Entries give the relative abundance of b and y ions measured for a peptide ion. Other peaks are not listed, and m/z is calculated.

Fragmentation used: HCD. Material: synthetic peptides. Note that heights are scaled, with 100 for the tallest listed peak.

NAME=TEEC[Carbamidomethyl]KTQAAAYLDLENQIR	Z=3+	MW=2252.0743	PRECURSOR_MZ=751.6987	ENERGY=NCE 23
Peak m/z | Height | assignment
:--- | :--- | :---
175.119 | 21 | y1
231.098 | 15 | b2
288.203 | 15 | y2
360.140 | 4 | b3
386.719 | 3 | y6 2+
416.262 | 6 | y3
444.233 | 1 | y7 2+
474.708 | 6 | b8 2+
500.775 | 9 | y8 2+
510.227 | 24 | b9 2+
520.171 | 3 | b4
530.305 | 27 | y4
545.745 | 55 | b10 2+
582.306 | 14 | y9 2+
617.825 | 4 | y10 2+
627.277 | 52 | b11 2+
653.344 | 1 | y11 2+
659.347 | 46 | y5
683.819 | 16 | b12 2+
741.332 | 32 | b13 2+
749.313 | 1 | b6
772.431 | 29 | y6
797.875 | 8 | b14 2+
862.396 | 6 | b15 2+
877.372 | 4 | b7
887.458 | 100 | y7
919.417 | 1 | b16 2+
947.478 | 3 | y16 2+
948.409 | 9 | b8
983.447 | 9 | b17 2+
1000.542 | 42 | y8
1011.999 | 7 | y17 2+
1019.446 | 11 | b9
1039.989 | 6 | b18 2+
1090.483 | 30 | b10
1163.605 | 18 | y9
1234.643 | 8 | y10
1253.547 | 13 | b11
1305.680 | 1 | y11
$$$$

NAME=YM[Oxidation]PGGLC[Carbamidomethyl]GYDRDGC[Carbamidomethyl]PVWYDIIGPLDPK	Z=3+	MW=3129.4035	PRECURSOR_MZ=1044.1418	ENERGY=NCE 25
Peak m/z | Height | assignment
:--- | :--- | :---
147.113 | 2 | y1
244.166 | 58 | y2
311.106 | 45 | b2
359.193 | 2 | y3
465.180 | 4 | b4
569.329 | 7 | y5
626.351 | 21 | y6
635.286 | 5 | b6
739.435 | 9 | y7
756.909 | 5 | y13 2+
809.808 | 3 | b14 2+
852.519 | 9 | y8
907.868 | 7 | b16 2+
967.546 | 10 | y9
1000.908 | 3 | b17 2+
1058.512 | 2 | y18 2+
1082.440 | 3 | b18 2+
1130.609 | 19 | y10
1168.554 | 4 | y20 2+
1196.495 | 3 | b20 2+
1248.570 | 9 | y21 2+
1253.037 | 2 | b21 2+
1281.548 | 2 | b22 2+
1305.112 | 3 | y22 2+
1316.688 | 13 | y11
1333.623 | 6 | y23 2+
1362.133 | 6 | y24 2+
1410.660 | 100 | y25 2+
1444.130 | 2 | b25 2+
1512.810 | 6 | y13
1618.608 | 4 | b14
1729.862 | 2 | y15
1814.729 | 1 | b16
$$$$

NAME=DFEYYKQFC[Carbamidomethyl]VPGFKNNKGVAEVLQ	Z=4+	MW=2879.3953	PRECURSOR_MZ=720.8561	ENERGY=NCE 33
Peak m/z | Height | assignment
:--- | :--- | :---
147.076 | 100 | y1
260.160 | 26 | y2
263.103 | 26 | b2
359.229 | 1 | y3
392.145 | 21 | b3
487.716 | 1 | b7 2+
555.209 | 6 | b4
559.309 | 1 | y5
561.251 | 2 | b8 2+
600.341 | 1 | y11 2+
636.333 | 1 | y17 3+
641.266 | 2 | b9 2+
718.272 | 3 | b5
721.717 | 1 | y19 3+
750.912 | 7 | y14 2+
830.426 | 1 | y21 3+
841.398 | 1 | b21 3+
880.462 | 1 | y16 2+
974.425 | 4 | b7
1019.462 | 1 | b16 2+
1121.494 | 3 | b8
1281.525 | 1 | b9
1380.593 | 1 | b10
$$$$

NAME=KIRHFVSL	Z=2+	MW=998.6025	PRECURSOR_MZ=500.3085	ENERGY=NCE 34
Peak m/z | Height | assignment
:--- | :--- | :---
110.071 | 4 | imm(H)
132.102 | 16 | y1
219.134 | 50 | y2
242.186 | 1 | b2
268.177 | 5 | b4 2+
318.202 | 3 | y3
341.711 | 53 | b5 2+
391.245 | 100 | b6 2+
398.287 | 8 | b3
434.761 | 40 | b7 2+
436.261 | 2 | y7 2+
465.271 | 1 | y4
535.346 | 14 | b4
602.330 | 2 | y5
682.415 | 23 | b5
758.431 | 14 | y6
781.483 | 24 | b6
868.515 | 2 | b7
871.515 | 12 | y7
$$$$

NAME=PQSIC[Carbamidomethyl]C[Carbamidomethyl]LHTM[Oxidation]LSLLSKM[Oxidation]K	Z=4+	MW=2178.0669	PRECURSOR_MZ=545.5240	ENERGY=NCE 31
Peak m/z | Height | assignment
:--- | :--- | :---
147.113 | 32 | y1
226.119 | 60 | b2
255.141 | 6 | y4 2+
294.148 | 33 | y2
311.683 | 18 | y5 2+
313.151 | 15 | b3
422.243 | 13 | y3
426.235 | 6 | b4
498.723 | 5 | b8 2+
509.275 | 100 | y4
549.247 | 32 | b9 2+
585.287 | 5 | y14 3+
622.359 | 65 | y5
622.765 | 80 | b10 2+
660.854 | 13 | y11 2+
679.307 | 31 | b11 2+
717.396 | 15 | y12 2+
722.823 | 31 | b12 2+
735.443 | 21 | y6
779.365 | 7 | b13 2+
797.412 | 13 | y13 2+
822.475 | 7 | y7
877.427 | 50 | y14 2+
$$$$